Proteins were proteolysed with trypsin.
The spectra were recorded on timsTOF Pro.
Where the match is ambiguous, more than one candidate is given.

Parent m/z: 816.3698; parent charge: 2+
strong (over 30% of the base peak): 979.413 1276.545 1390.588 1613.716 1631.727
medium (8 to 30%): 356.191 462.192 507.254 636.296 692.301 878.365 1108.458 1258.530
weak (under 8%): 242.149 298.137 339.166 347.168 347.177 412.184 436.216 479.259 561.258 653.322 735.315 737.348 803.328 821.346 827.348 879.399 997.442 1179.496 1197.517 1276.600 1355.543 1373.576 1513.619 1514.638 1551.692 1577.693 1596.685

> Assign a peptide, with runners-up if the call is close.
  QLNPAETGEMVDGDR (confidence 99%)

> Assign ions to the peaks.
mz,ion
242.149,b2
298.137,PAE internal
339.166,b3-NH3
347.168,y3
356.191,b3
412.184,NPAE internal
436.216,b4-NH3
462.192,y4
507.254,b5-NH3
561.258,y5
636.296,b6-NH3
653.322,b6
692.301,y6
737.348,b7-NH3
803.328,y7-H2O
821.346,y7
878.365,y8
979.413,y9
1108.458,y10
1179.496,y11
1258.530,y12-H2O
1276.545,y12
1373.576,y13-NH3
1390.588,y13
1631.727,p